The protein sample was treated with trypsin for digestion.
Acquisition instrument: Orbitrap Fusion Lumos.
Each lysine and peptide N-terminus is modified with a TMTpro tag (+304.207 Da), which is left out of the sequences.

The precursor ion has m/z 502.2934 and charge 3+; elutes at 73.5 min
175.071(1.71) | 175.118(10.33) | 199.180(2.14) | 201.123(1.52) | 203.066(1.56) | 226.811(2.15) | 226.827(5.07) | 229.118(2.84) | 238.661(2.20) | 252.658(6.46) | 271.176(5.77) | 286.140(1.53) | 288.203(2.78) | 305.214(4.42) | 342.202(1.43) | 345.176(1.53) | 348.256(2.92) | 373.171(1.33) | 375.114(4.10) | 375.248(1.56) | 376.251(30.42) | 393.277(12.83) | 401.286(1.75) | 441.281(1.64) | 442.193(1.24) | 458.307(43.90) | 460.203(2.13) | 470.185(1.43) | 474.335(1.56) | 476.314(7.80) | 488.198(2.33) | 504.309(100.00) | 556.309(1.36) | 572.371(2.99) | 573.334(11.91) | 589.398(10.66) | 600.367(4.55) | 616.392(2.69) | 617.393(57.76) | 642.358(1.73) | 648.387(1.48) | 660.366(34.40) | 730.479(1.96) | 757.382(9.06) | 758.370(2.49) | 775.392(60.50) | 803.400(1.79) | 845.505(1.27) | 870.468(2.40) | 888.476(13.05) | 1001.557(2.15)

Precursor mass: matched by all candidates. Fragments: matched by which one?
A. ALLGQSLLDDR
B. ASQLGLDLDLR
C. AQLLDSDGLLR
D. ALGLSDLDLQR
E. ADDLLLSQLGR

(C)
Matched b and y ions by option: 2 for A, 3 for B, 14 for C, 2 for D and 2 for E.

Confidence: secure
Interpreted peaks: {"y1": 175.118, "y2": 288.203, "y3": 401.286, "y4": 458.307, "y5": 573.334, "y6": 660.366, "y7": 775.392, "y8": 888.476, "y9": 1001.557, "b1": 376.251, "b2": 504.309, "b3": 617.393, "b4": 730.479, "b5": 845.505, "y2-NH3": 271.176, "y4-NH3": 441.281, "y5-NH3": 556.309, "y6-H2O": 642.358, "y7-H2O": 757.382, "y7-NH3": 758.370, "y8-H2O": 870.468, "b3-NH3": 600.367, "a1": 348.256, "a2": 476.314, "a3": 589.398, "DS-CO internal": 175.071, "LD-CO internal": 201.123, "DS internal": 203.066, "LD internal": 229.118, "DGL internal": 286.140, "LLD internal": 342.202, "SDGL internal": 373.171, "DSDG internal": 375.114, "tag ion": 305.214}